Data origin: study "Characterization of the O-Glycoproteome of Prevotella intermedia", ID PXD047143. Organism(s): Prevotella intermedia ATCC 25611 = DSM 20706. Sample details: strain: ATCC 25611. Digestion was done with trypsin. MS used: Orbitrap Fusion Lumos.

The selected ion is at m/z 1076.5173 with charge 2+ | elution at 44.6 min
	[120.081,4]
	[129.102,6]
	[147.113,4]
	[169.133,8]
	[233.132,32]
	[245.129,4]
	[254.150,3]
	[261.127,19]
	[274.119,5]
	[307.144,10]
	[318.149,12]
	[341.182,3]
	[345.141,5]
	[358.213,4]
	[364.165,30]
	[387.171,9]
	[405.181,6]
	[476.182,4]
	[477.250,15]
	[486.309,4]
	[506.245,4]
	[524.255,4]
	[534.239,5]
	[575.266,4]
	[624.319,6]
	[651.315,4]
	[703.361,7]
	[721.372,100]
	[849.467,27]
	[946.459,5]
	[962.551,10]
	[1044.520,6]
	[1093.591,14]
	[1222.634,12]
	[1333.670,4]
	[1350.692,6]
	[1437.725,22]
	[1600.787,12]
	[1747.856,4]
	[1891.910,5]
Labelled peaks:
- 147.113: y(1)
- 307.144: y(2)
- 364.165: y(3)
- 477.250: y(4)
- 624.319: y(5)
- 721.372: y(6)
- 849.467: y(7)
- 962.551: y(8)
- 1093.591: y(9)
- 1222.634: y(10)
- 1350.692: y(11)
- 1437.725: y(12)
- 1600.787: y(13)
- 1747.856: y(14)
- 1891.910: y(16)
- 946.459: y(16)²⁺
- 261.127: b(2)
- 318.149: b(3)
- 405.181: b(4)
- 129.102: y(1)-H2O
- 1333.670: y(11)-NH3
- 254.150: b(3)-CH4SO
- 341.182: b(4)-CH4SO
- 387.171: b(4)-H2O
- 534.239: b(5)-H2O
- 651.315: b(6)-CH4SO
- 233.132: a(2)
- 1044.520: parent-CH4SO²⁺
- 245.129: int(PF)
- 345.141: int(SQE)
- 358.213: int(PFI)
- 476.182: int(SQEM)
- 486.309: int(LKPF)
- 575.266: int(PFIGC(cam))
- 120.081: immonium F
ID: M(ox)IGSFYSQEMLKPFIGC(cam)K - 99%
Modified residues: oxidation on M1 and carbamidomethylation on C17; Molecular formula: C97H150N22O27S3; Mass error: -0.1 ppm; Explained intensity: 94%; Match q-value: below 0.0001; Measured neutral mass: 2151.020 Da